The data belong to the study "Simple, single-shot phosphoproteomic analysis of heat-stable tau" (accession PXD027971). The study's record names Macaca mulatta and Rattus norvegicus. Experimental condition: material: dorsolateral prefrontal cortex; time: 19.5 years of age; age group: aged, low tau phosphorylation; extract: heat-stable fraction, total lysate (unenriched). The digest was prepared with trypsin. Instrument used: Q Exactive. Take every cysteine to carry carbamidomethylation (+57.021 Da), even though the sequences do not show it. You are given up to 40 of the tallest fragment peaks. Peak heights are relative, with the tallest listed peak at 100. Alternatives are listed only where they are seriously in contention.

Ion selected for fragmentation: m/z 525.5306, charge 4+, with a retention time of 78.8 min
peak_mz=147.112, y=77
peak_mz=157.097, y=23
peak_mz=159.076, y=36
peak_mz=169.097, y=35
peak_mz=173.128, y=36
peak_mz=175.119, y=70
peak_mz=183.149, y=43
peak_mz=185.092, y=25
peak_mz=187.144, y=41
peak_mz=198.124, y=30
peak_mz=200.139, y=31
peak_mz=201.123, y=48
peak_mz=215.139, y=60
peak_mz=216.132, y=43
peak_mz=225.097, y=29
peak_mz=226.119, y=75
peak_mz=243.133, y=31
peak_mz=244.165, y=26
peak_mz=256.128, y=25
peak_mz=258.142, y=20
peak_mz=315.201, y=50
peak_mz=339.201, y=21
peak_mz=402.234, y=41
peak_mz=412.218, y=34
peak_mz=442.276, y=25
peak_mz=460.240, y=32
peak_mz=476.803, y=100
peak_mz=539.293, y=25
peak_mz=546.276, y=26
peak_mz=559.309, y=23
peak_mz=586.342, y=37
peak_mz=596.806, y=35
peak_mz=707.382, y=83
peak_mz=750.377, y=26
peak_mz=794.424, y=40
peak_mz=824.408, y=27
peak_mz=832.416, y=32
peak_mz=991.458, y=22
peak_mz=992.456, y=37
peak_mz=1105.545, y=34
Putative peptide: SKSQQQLHSPALSPAHSPAK, 0.90
Modified residues: none | Monoisotopic mass: 2098.0919 Da | Explained intensity: 33% | Bonds covered: 7 of 19 | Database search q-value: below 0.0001
Peak assignments: 147.112 [y1] | 198.124 [b2-18] | 200.139 [y2-18] | 201.123 [y2-17] | 216.132 [b2] | 256.128 [SPA internal] | 315.201 [y3] | 402.234 [y4] | 460.240 [b8-18^2] | 539.293 [y5] | 596.806 [b11^2] | 707.382 [y7]